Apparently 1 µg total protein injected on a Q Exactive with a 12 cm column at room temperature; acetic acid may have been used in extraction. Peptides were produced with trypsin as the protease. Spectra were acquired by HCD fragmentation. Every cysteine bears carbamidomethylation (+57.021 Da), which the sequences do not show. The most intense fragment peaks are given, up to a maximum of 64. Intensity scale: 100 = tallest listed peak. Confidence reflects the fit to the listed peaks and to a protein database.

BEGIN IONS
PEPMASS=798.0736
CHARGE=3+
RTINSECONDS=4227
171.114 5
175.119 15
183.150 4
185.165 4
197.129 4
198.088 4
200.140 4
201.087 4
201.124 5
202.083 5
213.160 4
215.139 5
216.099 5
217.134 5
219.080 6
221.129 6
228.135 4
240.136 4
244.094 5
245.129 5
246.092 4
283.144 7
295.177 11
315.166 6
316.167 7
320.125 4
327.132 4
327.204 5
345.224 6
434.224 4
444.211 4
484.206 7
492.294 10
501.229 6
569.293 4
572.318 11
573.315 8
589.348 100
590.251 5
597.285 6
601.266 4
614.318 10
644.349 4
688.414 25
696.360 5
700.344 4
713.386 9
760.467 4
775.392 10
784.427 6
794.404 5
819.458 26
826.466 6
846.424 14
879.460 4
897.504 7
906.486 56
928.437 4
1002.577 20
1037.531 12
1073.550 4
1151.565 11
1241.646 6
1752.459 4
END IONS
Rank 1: LGESNIVLAGGTENMSMVPFAVR
ID confidence: secure
Formula: C103H170N28O33S2
Calculated mass: 2391.1927 Da
Explained intensity: 74%
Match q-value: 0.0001
What each peak is: 175.119 y1, 345.224 y3, 492.294 y4, 589.348 y5, 295.177 y5++, 688.414 y6, 819.458 y7, 906.486 y8, 1037.531 y9, 1151.565 y10, 171.114 b2, 501.229 b5, 614.318 b6, 713.386 b7, 826.466 b8, 897.504 b9, 1241.646 b13, 572.318 y5-NH3, 484.206 b5-NH3, 597.285 b6-NH3, 696.360 b7-NH3, 185.165 internal-IV-CO, 197.129 internal-VP, 198.088 internal-GGT-H2O, 200.140 internal-NI-CO, 202.083 internal-SN, 213.160 internal-IV, 216.099 internal-GGT, 217.134 internal-PF-CO, 219.080 internal-MS, 228.135 internal-NI, 244.094 internal-EN, 245.129 internal-PF, 246.092 internal-NM, 315.166 internal-SNI, 316.167 internal-PFA, 327.204 internal-NIV, 444.211 internal-ESNI
Probable co-eluting peptide: DGFGFNIAMAGLNGGR (2+, m/z 798.89): 320.125 b3, 573.315 y6, 644.349 y7, 775.392 y8, 846.424 y9, 1073.550 y11